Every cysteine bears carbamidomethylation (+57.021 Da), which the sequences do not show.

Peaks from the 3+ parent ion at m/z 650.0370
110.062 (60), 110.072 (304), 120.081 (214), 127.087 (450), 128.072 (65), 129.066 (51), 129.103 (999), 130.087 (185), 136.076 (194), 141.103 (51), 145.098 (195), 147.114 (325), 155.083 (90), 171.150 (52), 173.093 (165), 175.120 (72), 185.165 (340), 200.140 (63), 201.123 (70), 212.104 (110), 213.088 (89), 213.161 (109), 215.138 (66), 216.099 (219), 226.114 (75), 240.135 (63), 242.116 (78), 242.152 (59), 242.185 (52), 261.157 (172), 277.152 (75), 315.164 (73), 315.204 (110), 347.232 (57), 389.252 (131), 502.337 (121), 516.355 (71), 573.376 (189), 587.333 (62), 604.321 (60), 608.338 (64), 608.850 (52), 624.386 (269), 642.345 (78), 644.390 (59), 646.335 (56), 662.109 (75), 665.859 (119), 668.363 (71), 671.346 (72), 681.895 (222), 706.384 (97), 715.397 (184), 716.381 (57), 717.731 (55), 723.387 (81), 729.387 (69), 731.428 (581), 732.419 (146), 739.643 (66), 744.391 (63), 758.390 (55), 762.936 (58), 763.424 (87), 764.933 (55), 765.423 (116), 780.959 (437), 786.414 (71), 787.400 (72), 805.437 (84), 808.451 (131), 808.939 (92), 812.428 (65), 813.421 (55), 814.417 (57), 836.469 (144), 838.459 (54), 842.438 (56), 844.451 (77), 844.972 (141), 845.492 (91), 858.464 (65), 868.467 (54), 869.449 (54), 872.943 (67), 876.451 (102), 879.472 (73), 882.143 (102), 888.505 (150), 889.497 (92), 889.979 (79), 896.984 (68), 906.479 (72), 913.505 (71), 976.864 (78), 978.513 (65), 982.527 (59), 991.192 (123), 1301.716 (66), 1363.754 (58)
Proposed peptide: ATSQVVDGVINRITFSIK (fairly confident, 90%)
Calculated monoisotopic mass: 1947.0789 Da | Precursor mass error: +5.3 ppm | Intensity explained: 34% | Cleavages seen: 7 of 17 | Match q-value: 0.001 | Protein: T-kininogen 1-like (LOC110088341, A0A6J0V005) | Species: Pogona vitticeps | Stretches of unproven order: A1-T2, S3-Q4, G8-F15, S16-I17
Marked peaks: 120.081 imm. F; 129.103 y(1)-H2O; 130.087 y(1)-NH3; 145.098 a(2); 147.114 y(1); 155.083 b(2)-H2O; 173.093 b(2); 242.116 b(3)-H2O; 347.232 y(3); 624.386 y(11)++; 681.895 y(12)++; 731.428 y(13)++; 780.959 y(14)++; 836.469 y(15)-NH3++; 888.505 y(16)++

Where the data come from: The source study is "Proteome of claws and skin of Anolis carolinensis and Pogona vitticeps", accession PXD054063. The study's record names Anolis carolinensis and Pogona vitticeps. Experimental condition: material: back skin. The protein sample was treated with trypsin for digestion. The instrument was Orbitrap Exploris 480, and the fragmentation method was HCD.